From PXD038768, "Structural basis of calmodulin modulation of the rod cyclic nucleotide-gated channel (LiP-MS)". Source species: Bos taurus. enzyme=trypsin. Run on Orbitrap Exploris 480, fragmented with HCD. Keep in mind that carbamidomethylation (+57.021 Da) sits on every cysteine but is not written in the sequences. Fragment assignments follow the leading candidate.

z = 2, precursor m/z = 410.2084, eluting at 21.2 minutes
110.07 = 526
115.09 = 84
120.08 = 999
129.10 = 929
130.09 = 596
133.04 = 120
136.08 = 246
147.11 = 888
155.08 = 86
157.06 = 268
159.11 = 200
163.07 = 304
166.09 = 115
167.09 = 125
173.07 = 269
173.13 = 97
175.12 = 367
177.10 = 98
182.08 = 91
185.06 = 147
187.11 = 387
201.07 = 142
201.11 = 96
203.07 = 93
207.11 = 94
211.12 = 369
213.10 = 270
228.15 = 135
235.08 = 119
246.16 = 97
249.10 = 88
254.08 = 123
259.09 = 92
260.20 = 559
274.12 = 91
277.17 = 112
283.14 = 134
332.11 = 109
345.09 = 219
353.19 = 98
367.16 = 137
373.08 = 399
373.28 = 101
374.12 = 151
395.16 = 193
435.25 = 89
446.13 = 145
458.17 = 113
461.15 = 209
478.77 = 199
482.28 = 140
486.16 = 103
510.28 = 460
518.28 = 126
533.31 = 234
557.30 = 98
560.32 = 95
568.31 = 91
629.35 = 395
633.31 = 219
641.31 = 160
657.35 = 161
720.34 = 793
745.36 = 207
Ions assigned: y1-H2O at 129.10, y1-NH3 at 130.09, y1 at 147.11, a2 at 159.11, b2 at 187.11, y2 at 260.20, internal SDE at 332.11, internal DEE at 374.12, internal SDEE at 461.15, y4 at 518.28, y5 at 633.31, y6 at 720.34
Top candidate: VSDEELK (prob. 0.98)
Modifications: none | Formula: C34H58N8O15 | Precursor error: +0.1 ppm | Explained intensity: 34% | Backbone bonds with an ion: 5 of 6 | Protein's organism: Bos taurus | Neutral mass: 818.402 Da